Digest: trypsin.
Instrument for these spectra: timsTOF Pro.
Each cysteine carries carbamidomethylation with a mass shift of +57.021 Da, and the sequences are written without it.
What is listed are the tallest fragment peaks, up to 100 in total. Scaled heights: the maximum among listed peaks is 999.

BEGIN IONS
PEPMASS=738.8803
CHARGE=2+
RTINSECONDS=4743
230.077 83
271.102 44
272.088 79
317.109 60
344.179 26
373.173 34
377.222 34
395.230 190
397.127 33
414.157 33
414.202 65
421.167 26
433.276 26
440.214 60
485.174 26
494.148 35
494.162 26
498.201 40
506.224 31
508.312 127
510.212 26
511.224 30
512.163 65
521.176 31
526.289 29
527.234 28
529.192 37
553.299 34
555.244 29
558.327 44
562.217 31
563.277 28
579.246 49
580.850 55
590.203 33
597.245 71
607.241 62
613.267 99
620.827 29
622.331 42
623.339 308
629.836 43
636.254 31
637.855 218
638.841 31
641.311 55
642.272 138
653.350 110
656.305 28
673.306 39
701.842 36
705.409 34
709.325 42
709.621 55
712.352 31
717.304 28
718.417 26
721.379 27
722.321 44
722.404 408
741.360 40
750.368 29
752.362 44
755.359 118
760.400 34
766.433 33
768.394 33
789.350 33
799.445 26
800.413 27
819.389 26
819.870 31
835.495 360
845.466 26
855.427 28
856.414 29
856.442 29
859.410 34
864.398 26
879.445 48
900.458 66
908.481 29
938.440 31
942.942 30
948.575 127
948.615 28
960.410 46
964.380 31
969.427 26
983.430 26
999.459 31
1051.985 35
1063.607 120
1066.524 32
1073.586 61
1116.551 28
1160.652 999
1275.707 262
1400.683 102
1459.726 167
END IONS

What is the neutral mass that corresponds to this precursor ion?
The expression (m/z − 1.00728) × 2 evaluates to 1475.746 Da.

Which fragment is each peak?
| m/z | ion |
|---|---|
| 395.230 | y(3) +FTK |
| 508.312 | y(4) +I |
| 623.339 | y(5) +N[+0.9840] |
| 722.404 | y(6) +V |
| 835.495 | y(7) +L |
| 948.575 | y(8) +L |
| 1063.607 | y(9) +D |
| 1160.652 | y(10) +P |
| 637.855 | y(11)++ +N |
| 317.109 | b(3) +SDN |
| 414.157 | b(4) +P |
| 529.192 | b(5) +D |
| 642.272 | b(6) +L |
| 755.359 | b(7) +L |
| 377.222 | y(3)-H2O |
| 512.163 | b(5)-NH3 |
| 230.077 | internal DN |
| 440.214 | internal NPDL |
| 653.350 | internal PDLLVN[+0.9840] |

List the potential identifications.
SDNPDLLVN[+0.9840]IFTK
Confidence in the match: 0.99

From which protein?
DUF4136 domain-containing protein (SAMN05444388_11386, A0A1M6S526), residues 75 to 87.

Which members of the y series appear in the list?
y3, y4, y5, y6, y7, y8, y9, y10 and y11.